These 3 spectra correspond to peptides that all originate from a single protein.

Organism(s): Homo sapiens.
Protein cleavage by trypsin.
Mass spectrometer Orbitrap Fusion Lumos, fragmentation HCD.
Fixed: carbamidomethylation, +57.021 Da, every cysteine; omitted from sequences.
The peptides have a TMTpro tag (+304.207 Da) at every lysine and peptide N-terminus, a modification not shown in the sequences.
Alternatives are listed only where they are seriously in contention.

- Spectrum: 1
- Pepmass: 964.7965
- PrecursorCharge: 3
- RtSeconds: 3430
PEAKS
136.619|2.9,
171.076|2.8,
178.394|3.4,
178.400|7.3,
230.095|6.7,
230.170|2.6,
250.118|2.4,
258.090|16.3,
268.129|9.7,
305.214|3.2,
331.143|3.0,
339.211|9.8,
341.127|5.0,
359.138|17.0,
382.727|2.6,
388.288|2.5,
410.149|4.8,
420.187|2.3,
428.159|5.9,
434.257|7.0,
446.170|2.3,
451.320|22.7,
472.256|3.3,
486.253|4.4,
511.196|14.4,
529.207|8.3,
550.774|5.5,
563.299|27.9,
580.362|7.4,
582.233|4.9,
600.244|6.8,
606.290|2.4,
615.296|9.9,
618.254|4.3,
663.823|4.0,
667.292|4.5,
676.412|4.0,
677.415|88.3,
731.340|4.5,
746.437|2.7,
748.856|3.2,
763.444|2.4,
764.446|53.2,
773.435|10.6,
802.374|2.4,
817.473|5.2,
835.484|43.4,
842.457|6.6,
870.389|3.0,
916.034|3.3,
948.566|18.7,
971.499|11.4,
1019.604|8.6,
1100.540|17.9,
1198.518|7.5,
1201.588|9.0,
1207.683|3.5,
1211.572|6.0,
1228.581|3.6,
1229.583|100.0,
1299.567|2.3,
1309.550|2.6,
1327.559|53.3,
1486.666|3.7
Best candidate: EEPLS[Phospho]EEEPCTSTAIASPEK
Est. probability: 99%
Peaks accounted for: y1+ = 451.320 | y2+ = 580.362 | y3+ = 677.415 | y3++ = 339.211 | y4+ = 764.446 | y4++ = 382.727 | y5+ = 835.484 | y6+ = 948.566 | y7+ = 1019.604 | y9+ = 1207.683 | b1+ = 434.257 | b2+ = 563.299 | b4+ = 773.435 | b7+ = 1198.518 | b8+ = 1327.559 | y4-H2O+ = 746.437 | y5-H2O+ = 817.473 | b5-H3PO4+ = 842.457 | b6-H3PO4+ = 971.499 | b7-H3PO4+ = 1100.540 | b8-H3PO4+ = 1229.583 | b8-H2O+ = 1309.550 | b10-H3PO4+ = 1486.666 | a8+ = 1299.567 | int(PC-CO) = 230.095 | int(PC) = 258.090 | int(PCT-H2O) = 341.127 | int(PCT) = 359.138 | int(PCTS) = 446.170 | int(PCTSTA) = 618.254 | tag ion = 305.214

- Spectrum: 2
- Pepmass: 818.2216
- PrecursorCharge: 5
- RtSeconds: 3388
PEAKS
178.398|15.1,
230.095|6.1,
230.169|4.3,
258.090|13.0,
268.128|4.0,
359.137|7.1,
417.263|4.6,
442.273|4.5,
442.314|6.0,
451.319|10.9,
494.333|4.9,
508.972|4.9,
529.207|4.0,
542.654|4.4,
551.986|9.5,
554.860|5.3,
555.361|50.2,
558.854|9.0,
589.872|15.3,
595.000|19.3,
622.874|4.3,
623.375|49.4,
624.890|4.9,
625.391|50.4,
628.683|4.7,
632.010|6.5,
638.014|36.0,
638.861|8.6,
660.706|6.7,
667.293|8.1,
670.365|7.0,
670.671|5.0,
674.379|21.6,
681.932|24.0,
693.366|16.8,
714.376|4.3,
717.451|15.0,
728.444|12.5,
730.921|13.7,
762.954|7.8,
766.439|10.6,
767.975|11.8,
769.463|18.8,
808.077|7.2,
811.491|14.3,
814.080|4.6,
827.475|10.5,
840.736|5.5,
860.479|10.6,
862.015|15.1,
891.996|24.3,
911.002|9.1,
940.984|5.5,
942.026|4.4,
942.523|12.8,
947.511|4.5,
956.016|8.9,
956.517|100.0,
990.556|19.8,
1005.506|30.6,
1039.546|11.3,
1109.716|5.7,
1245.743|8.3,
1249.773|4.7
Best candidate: HIKEEPLS[Phospho]EEEPCTSTAIAS[Phospho]PEKK
Est. probability: 99%
Peaks accounted for: y1+ = 451.319 | y2++ = 442.314 | y4+ = 1109.716 | y5++ = 638.861 | y6++ = 674.379 | y7++ = 730.921 | y8++ = 766.439 | y10++ = 860.479 | y11++ = 911.002 | y13++ = 1039.546 | y13+++ = 693.366 | b1+ = 442.273 | b2+ = 555.361 | b3++ = 494.333 | b4++ = 558.854 | b5+ = 1245.743 | b5++ = 623.375 | b7++ = 728.444 | b10++ = 940.984 | b11++ = 1005.506 | b11+++ = 670.671 | y5-H3PO4++ = 589.872 | y6-H3PO4+ = 1249.773 | y6-H3PO4++ = 625.391 | y7-H3PO4++ = 681.932 | y8-H3PO4++ = 717.451 | y9-H3PO4++ = 767.975 | y10-H3PO4++ = 811.491 | y11-H3PO4++ = 862.015 | y12-H3PO4++ = 942.026 | y13-H3PO4++ = 990.556 | b8-H3PO4++ = 762.954 | b9-H3PO4++ = 827.475 | b10-H3PO4++ = 891.996 | b11-H3PO4++ = 956.517 | int(PC-CO) = 230.095 | int(PC) = 258.090 | int(PCT) = 359.137

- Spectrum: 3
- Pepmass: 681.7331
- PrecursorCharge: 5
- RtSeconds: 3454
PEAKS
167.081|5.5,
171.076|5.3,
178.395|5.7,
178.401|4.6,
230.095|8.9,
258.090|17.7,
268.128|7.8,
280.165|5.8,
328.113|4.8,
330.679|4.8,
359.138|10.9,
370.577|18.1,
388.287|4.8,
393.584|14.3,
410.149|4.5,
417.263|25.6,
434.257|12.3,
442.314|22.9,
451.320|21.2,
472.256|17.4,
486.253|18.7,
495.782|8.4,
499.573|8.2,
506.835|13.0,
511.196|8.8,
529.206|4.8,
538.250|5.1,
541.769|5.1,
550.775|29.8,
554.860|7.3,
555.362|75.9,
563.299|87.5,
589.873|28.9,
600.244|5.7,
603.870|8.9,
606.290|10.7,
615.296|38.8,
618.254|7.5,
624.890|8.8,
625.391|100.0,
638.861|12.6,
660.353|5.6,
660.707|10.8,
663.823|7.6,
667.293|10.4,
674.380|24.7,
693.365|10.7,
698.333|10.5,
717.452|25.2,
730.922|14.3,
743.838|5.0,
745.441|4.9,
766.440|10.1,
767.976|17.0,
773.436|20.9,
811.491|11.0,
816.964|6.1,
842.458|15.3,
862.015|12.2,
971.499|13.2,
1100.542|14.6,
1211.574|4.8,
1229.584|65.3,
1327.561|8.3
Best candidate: EEPLS[Phospho]EEEPCTSTAIAS[Phospho]PEKK
Est. probability: 99%
Peaks accounted for: y1+ = 451.320 | y2++ = 442.314 | y3++ = 506.835 | y4++ = 555.362 | y4+++ = 370.577 | y5++ = 638.861 | y6++ = 674.380 | y7++ = 730.922 | y8++ = 766.440 | y9++ = 816.964 | y13+++ = 693.365 | b1+ = 434.257 | b2+ = 563.299 | b3+ = 660.353 | b4+ = 773.436 | b8+ = 1327.561 | y5-H3PO4++ = 589.873 | y6-H3PO4++ = 625.391 | y8-H3PO4++ = 717.452 | y9-H3PO4++ = 767.976 | y10-H3PO4++ = 811.491 | y11-H3PO4++ = 862.015 | b5-H3PO4+ = 842.458 | b6-H3PO4+ = 971.499 | b7-H3PO4+ = 1100.542 | b8-H3PO4+ = 1229.584 | a4+ = 745.441 | int(PC-CO) = 230.095 | int(PC) = 258.090 | int(PCT) = 359.138 | int(PCTSTA) = 618.254

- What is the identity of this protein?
  Nucleolar protein 58 (NOP58, Q9Y2X3).

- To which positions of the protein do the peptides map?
  HIKEEPLSEEEPCTSTAIASPEKK (495-518), EEPLSEEEPCTSTAIASPEK (498-517), EEPLSEEEPCTSTAIASPEKK (498-518).

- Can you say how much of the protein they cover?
  24 of 529 residues; coverage 5%.